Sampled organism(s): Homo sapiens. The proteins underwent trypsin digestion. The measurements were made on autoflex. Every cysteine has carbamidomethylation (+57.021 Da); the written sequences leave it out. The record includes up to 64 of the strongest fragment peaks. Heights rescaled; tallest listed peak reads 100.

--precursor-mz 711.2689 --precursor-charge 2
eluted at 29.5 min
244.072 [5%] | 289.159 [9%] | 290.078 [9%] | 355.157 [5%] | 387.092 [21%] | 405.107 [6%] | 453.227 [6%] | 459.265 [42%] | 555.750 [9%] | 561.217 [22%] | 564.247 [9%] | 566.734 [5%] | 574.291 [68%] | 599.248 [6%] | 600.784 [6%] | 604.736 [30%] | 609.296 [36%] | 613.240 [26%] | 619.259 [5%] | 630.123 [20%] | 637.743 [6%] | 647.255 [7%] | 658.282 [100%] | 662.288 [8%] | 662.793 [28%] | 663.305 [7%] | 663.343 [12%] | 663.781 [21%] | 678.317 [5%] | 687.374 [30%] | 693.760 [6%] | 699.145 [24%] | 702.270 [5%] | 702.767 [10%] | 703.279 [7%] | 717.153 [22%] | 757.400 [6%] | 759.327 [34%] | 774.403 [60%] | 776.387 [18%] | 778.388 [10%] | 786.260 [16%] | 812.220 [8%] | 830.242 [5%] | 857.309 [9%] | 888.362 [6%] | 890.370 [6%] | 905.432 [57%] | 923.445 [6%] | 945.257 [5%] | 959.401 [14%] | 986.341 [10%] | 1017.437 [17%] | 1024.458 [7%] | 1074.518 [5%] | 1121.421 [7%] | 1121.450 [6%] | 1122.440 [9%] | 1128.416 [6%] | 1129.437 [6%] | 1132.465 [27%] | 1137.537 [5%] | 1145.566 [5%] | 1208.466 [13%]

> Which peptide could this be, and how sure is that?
{"ECDY[+79.9663]SIDGINR": "high"}

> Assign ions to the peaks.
[(289.159, "y2"), (290.078, "b2"), (387.092, "b3-H2O"), (405.107, "b3"), (459.265, "y4"), (566.734, "y9^2"), (574.291, "y5"), (630.123, "b4-H2O"), (637.743, "y10-H2O^2"), (662.288, "parent-H3PO4^2"), (687.374, "y6"), (702.270, "parent-H2O^2"), (702.767, "parent-NH3^2"), (717.153, "b5-H2O"), (774.403, "y7"), (830.242, "b6-H2O"), (945.257, "b7-H2O"), (1017.437, "y8"), (1132.465, "y9")]

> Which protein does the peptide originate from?
Talin-2 (TLN2, Q9Y4G6), residues 1662 to 1672.